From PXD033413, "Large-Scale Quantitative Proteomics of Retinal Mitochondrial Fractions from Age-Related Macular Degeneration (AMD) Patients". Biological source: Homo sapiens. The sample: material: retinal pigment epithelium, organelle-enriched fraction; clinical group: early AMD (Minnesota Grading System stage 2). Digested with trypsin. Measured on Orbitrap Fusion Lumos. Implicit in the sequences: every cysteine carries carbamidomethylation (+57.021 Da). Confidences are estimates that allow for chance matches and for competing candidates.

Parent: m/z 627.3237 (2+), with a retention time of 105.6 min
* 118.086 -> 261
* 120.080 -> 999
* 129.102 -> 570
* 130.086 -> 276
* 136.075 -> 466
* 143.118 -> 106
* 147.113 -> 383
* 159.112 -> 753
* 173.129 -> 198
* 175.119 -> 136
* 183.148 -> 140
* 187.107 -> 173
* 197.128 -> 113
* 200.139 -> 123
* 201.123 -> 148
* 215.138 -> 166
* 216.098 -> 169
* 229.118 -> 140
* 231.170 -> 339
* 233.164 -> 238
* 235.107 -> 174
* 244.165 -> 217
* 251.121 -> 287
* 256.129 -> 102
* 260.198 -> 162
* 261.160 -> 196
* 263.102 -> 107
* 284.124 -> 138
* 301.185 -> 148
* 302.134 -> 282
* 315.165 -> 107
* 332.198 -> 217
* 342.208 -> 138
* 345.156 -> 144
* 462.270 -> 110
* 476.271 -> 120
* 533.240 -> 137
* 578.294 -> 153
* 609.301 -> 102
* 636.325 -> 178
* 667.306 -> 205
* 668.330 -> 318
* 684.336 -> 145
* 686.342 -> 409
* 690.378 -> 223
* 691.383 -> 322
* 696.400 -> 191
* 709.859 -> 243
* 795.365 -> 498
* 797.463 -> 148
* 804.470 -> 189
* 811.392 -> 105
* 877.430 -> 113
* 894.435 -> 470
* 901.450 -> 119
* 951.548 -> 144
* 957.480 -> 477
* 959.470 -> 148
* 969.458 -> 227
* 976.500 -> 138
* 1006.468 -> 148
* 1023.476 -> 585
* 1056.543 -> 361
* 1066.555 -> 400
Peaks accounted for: 118.086 = y1 | 120.080 = immonium F | 231.170 = y2 | 667.306 = b5 | 795.365 = b6 | 894.435 = b7 | 1023.476 = b8
Call: KFEDFQVELV
How sure: 99%
Theoretical neutral mass: 1252.6340 Da; Error: -0.9 ppm; Explained intensity: 22%; Protein: Spectrin alpha chain, erythrocytic 1 (SPTA1, P02549); Protein positions: 199-208; Neutral mass: 1252.633 Da; Residues whose order the peaks leave open: K1-F5